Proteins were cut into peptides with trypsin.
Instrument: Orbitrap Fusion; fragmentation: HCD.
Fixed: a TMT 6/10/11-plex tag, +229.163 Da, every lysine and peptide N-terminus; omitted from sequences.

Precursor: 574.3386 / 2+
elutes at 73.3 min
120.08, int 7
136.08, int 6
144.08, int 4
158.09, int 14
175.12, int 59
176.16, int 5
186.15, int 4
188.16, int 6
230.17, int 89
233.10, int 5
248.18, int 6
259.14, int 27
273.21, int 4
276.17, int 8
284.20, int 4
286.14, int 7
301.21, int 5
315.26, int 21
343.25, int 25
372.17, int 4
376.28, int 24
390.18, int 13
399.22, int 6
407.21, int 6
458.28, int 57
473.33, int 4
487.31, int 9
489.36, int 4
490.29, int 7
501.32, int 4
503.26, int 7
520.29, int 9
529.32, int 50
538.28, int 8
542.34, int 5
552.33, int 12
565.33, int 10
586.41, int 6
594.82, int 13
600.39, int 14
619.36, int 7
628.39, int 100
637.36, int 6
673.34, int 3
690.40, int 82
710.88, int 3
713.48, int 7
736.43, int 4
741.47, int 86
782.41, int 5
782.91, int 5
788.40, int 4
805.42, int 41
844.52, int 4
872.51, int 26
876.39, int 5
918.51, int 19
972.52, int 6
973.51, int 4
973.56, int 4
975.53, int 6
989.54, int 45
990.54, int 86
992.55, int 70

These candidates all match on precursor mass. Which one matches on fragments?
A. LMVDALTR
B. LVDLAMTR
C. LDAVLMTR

C; LDAVLMTR. b and y ions that find a matching peak: 6 for A, 8 for B and 14 for C.

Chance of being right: 99%
What each peak is:
y_1: 175.12
y_2: 276.17
y_3: 407.21
y_4: 520.29
y_5: 619.36
y_6: 690.40
y_7: 805.42
b_1: 343.25
b_2: 458.28
b_3: 529.32
b_4: 628.39
b_5: 741.47
b_6: 872.51
b_7: 973.56
y_1-NH3: 158.09
y_2-NH3: 259.14
y_3-NH3: 390.18
y_4-NH3: 503.26
y_7-NH3: 788.40
a_1: 315.26
a_3: 501.32
a_4: 600.39
a_5: 713.48
a_6: 844.52
precursor-H2O²⁺: 565.33
internal-MT: 233.10
internal-AVL: 284.20
internal-DAV: 286.14
internal-DAVL: 399.22
cleaved tag: 230.17